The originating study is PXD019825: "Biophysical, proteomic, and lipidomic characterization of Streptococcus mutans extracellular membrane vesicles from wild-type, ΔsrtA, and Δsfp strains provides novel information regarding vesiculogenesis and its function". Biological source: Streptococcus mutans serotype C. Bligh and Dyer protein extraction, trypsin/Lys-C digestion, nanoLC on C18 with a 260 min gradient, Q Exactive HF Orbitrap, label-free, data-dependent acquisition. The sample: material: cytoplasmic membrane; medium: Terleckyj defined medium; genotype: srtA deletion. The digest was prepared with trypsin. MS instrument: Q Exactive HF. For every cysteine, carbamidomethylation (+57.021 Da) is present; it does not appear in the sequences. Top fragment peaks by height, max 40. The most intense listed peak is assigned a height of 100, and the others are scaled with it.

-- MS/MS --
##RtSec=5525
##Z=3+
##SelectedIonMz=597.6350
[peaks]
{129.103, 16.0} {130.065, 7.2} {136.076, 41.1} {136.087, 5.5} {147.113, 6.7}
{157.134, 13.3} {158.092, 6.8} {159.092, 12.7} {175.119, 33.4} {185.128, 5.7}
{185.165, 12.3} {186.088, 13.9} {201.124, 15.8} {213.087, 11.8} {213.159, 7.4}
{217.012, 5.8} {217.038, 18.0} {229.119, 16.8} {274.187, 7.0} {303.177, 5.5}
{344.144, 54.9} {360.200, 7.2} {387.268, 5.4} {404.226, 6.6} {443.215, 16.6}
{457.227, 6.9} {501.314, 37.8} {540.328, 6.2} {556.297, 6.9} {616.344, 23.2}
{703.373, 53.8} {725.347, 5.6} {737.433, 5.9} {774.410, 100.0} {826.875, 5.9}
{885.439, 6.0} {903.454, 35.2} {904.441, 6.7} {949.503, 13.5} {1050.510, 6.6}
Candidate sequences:
1. IDDLVANFEASDNIVR (secure, 99%)
Modifications: none
Chemical formula: C77H123N21O28
Calculated monoisotopic mass: 1789.8846 Da
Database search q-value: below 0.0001
Source protein: D-3-phosphoglycerate dehydrogenase (IGS65_000500, A0AAX1K2S6)
Residues: 370-385
Species: Streptococcus mutans
Measured neutral mass: 1789.883 Da
Labelled peaks: 158.092 (y(1)-NH3) | 175.119 (y(1)) | 185.165 (int. LV-CO) | 186.088 (int. AN) | 201.124 (a(2)) | 213.159 (int. LV) | 229.119 (b(2)) | 274.187 (y(2)) | 344.144 (b(3)) | 387.268 (y(3)) | 443.215 (int. DDLV) | 457.227 (b(4)) | 501.314 (y(4)) | 556.297 (b(5)) | 616.344 (y(5)) | 703.373 (y(6)) | 774.410 (y(7)) | 885.439 (y(8)-H2O) | 903.454 (y(8)) | 1050.510 (y(9))